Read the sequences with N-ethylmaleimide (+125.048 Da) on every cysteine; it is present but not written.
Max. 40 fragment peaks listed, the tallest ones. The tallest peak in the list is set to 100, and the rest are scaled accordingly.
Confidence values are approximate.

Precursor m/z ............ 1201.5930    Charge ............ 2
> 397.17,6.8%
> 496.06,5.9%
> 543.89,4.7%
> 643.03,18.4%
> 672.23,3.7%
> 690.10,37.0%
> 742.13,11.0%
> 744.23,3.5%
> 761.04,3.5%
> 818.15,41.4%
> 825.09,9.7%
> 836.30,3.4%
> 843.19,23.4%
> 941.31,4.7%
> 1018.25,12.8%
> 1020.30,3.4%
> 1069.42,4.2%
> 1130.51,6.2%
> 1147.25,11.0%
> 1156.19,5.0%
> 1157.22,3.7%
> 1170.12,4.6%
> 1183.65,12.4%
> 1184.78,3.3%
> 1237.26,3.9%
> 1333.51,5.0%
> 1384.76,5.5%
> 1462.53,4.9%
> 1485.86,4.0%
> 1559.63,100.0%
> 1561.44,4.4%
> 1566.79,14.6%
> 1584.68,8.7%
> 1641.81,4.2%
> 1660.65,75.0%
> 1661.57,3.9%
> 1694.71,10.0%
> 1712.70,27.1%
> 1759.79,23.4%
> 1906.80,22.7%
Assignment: PAEVVFVTPESVETVGAPGEEMK (almost certain)
Modified residues: none; Chemical formula: C106H168N24O37S; Mass error: -0.4 ppm; Share of listed intensity explained: 91%; Backbone bonds with an ion: 13 of 22; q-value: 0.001
What each peak is:
- 690.10: y6
- 761.04: y7 +A
- 818.15: y8 +G
- 1018.25: y10 +TV
- 1147.25: y11 +E
- 1333.51: y13 +SV
- 1462.53: y14 +E
- 1559.63: y15 +P
- 1660.65: y16 +T
- 1759.79: y17 +V
- 1906.80: y18 +F
- 397.17: b4
- 496.06: b5 +V
- 643.03: b6 +F
- 742.13: b7 +V
- 843.19: b8 +T
- 1069.42: b10 +PE
- 1156.19: b11 +S
- 1384.76: b13 +VE
- 1584.68: b15 +TV
- 1641.81: b16 +G
- 1712.70: b17 +A
- 672.23: y6-18
- 744.23: y7-17
- 1130.51: y11-17
- 825.09: b8-18
- 1566.79: b15-18
- 1694.71: b17-18
- 1157.22: b11+i
- 1661.57: y16+i

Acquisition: The proteins had been digested by trypsin. These are CID spectra acquired on Orbitrap Fusion Lumos. Fragments were measured at unit resolution, so match them within 0.5 m/z.